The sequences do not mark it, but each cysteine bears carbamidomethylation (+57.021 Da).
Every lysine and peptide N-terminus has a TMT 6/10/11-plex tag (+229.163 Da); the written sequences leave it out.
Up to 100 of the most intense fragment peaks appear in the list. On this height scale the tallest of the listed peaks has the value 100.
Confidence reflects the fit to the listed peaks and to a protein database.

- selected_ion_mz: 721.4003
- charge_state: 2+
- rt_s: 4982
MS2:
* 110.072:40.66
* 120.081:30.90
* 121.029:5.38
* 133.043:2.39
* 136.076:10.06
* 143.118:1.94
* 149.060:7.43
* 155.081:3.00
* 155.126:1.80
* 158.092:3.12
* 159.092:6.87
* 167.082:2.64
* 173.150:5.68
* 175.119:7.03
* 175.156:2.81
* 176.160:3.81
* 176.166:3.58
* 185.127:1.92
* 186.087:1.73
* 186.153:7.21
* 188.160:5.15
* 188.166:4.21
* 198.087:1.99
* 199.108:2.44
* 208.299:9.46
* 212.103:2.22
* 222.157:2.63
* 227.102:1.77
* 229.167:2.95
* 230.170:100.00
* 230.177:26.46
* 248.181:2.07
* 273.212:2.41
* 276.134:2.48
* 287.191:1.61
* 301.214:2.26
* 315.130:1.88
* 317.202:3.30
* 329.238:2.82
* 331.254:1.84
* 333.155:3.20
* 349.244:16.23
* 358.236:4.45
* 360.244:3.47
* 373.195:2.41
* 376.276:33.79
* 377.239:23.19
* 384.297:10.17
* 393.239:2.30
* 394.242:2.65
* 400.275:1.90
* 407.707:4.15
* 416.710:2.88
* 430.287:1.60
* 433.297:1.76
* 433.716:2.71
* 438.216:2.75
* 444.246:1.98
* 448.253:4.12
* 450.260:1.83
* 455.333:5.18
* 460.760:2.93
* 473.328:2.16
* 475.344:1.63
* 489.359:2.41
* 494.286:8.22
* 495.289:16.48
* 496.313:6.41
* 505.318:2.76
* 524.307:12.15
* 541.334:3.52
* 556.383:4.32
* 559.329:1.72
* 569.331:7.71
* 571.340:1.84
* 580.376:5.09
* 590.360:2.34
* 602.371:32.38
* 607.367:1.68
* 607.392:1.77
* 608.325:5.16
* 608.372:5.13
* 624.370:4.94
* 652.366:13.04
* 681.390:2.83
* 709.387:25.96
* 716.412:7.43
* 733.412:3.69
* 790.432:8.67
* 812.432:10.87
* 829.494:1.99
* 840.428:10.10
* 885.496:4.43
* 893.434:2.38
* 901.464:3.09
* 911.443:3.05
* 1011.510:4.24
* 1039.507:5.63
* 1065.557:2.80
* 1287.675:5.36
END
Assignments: y1 at 376.28; y2 at 505.32; y3 at 602.37; y4 at 733.41; y5 at 790.43; y7 at 1065.56; b1 at 377.24; b2 at 524.31; b3 at 652.37; b4 at 709.39; b5 at 840.43; y6-17 at 901.46; a1 at 349.24; a2 at 496.31; a3 at 624.37; a4 at 681.39; a5 at 812.43; internal FQG at 333.16; immonium F at 120.08; cleaved tag at 230.17
Call: FFQGMPEK
Probability correct: 0.99
Modifications: only the fixed ones
Calculated mass: 1440.7841 Da
Precursor mass error: +1.3 ppm
Explained intensity: 49%
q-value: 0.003
Neutral mass: 1440.786 Da
Residues the ladder does not order: none

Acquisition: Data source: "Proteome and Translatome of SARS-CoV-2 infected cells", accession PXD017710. The biological source of the sample is Homo sapiens. The sample: run type: fraction series; material: cells; fraction: 7. Digestion protease: trypsin. Spectra from Q Exactive HF, fragmentation method HCD.